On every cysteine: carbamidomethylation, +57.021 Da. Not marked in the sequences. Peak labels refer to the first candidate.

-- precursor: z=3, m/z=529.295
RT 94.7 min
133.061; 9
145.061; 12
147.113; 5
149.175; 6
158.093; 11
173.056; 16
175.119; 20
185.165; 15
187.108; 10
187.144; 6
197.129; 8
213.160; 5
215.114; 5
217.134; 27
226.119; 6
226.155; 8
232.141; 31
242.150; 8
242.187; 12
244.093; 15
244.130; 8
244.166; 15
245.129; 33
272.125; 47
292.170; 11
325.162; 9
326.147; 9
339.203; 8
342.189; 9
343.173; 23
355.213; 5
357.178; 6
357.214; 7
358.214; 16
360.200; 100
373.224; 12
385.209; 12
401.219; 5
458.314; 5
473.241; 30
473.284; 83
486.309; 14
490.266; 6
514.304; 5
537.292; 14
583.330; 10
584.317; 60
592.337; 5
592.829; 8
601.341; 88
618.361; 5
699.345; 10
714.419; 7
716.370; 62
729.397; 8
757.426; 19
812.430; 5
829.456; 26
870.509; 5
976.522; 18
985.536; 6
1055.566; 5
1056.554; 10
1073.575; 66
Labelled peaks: 175.119 -> y1; 232.141 -> y2; 360.200 -> y3; 473.284 -> y4; 601.341 -> y5; 716.370 -> y6; 829.456 -> y7; 976.522 -> y8; 1073.575 -> y9; 537.292 -> y9 2+; 173.056 -> b2; 272.125 -> b3; 385.209 -> b4; 757.426 -> b7; 870.509 -> b8; 985.536 -> b9; 158.093 -> y1-NH3; 215.114 -> y2-NH3; 342.189 -> y3-H2O; 343.173 -> y3-NH3; 584.317 -> y5-NH3; 699.345 -> y6-NH3; 812.430 -> y7-NH3; 1055.566 -> y9-H2O; 1056.554 -> y9-NH3; 592.829 -> y10-NH3 2+; 145.061 -> a2; 244.130 -> a3; 357.214 -> a4; 185.165 -> int. VI-CO; 213.160 -> int. VI; 217.134 -> int. PF-CO; 226.155 -> int. KP; 242.150 -> int. QI; 242.187 -> int. IK; 244.093 -> int. DQ; 245.129 -> int. PF; 357.178 -> int. LDQ; 358.214 -> int. PFL; 373.224 -> int. KPF; 473.241 -> int. PFLD; 486.309 -> int. IKPF
Proposed peptides:
  GDVIKPFLDQIQGR (0.99)
Mods: none
Calculated mass: 1584.8624 Da
Intensity explained: 86%
Backbone bonds with an ion: 12 of 13
Species: Fusobacterium nucleatum
Precursor neutral mass: 1584.863 Da
Order not fixed by the main ion series: G1-D2

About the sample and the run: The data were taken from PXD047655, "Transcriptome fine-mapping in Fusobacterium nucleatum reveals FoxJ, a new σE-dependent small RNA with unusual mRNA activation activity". Organism(s): Fusobacterium nucleatum subsp. nucleatum ATCC 23726. The sample: strain: ATCC 23726; material: cells; genome: NZ_CP028109.1. Proteins were subjected to digestion with trypsin. The mass spectrometer used was Orbitrap Fusion, with HCD as the fragmentation method.